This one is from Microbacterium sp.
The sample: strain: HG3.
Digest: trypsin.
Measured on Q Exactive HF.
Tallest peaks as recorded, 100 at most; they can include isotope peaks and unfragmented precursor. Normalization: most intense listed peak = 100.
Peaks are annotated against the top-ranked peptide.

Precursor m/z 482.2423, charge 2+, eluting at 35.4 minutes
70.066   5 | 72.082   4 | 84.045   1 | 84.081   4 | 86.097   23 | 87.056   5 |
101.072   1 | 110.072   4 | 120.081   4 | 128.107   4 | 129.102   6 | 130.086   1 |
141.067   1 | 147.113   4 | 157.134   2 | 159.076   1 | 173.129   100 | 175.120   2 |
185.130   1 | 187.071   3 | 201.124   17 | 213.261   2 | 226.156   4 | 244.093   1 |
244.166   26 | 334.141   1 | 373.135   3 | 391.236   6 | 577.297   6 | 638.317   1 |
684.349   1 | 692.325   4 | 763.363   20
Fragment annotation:
a2: 173.129
y2: 244.166
imm L/I: 86.097
y7: 763.363
b2: 201.124
y5: 577.297
y1-H2O: 129.102
y3: 391.236
imm P: 70.066
y6: 692.325
y1: 147.113
y2-H2O: 226.156
imm K-NH3: 84.081
imm F: 120.081
internal-ADGE: 373.135
internal-AD: 187.071
internal-IA-CO: 157.134
y1-NH3: 130.086
internal-GEF: 334.141
internal-IA: 185.130
internal-AD-CO: 159.076
internal-ADG: 244.093
imm E-H2O: 84.045
Peptide call: SIADGEFPK 99%
Elemental formula: C43H66N10O15; Monoisotopic mass: 962.4709 Da; Precursor error: -0.9 ppm; Explained intensity: 91%; Bond coverage: 6 of 8; Neutral mass: 962.470 Da; Residues the ladder does not order: S1-I2, G5-E6